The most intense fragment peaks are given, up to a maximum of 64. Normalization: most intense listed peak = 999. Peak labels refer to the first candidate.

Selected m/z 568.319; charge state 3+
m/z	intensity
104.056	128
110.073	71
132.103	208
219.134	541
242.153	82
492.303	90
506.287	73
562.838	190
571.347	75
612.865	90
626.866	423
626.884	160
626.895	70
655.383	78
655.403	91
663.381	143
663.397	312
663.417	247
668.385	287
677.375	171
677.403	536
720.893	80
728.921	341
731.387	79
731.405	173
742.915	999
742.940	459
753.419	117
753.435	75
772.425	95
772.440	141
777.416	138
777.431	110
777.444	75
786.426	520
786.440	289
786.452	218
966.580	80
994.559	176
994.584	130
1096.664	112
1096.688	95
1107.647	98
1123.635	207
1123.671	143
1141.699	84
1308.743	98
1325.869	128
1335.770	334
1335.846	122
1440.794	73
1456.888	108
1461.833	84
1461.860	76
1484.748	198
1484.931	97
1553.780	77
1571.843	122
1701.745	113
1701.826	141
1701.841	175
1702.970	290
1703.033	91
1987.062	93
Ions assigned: 742.915 b13^2+, 219.134 y2, 677.403 b12^2+, 786.426 b14^2+, 626.866 b11^2+, 1335.770 b12-18, 668.385 b12-18^2+, 132.103 y1, 562.838 b10^2+, 994.559 b9-17, 731.405 y13^2+, 777.416 b14-18^2+, 1571.843 b14, 1107.647 b10-17, 242.153 b2, 506.287 b9^2+
First choice: IQPFRRAAAIQTMSL, very strong, 99%
Modified residues: none | Monoisotopic mass: 1701.9348 Da | Explained intensity: 43% | Bond coverage: 7 of 14 | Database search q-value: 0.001 | From protein: Semaphorin-7A (SEMA7A, O75326) | Protein positions: 456-470 | Organism: Homo sapiens | Residues whose order the peaks leave open: I1-Q2, P3-A9

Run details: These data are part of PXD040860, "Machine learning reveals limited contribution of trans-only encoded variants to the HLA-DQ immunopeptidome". The sample was obtained from Homo sapiens. Conditions of this sample: run type: fraction series; strain: IHW09004; material: HLA-homozygous B lymphoblastoid cells; medium: RPMI with 15% fetal bovine serum and sodium pyruvate; extract: HLA-DQ-bound peptides (SPVL3 antibody affinity eluate); fraction: RP-HPLC fraction 22. No protease digestion was performed before the peptides were measured. Instrument of acquisition: TripleTOF 5600.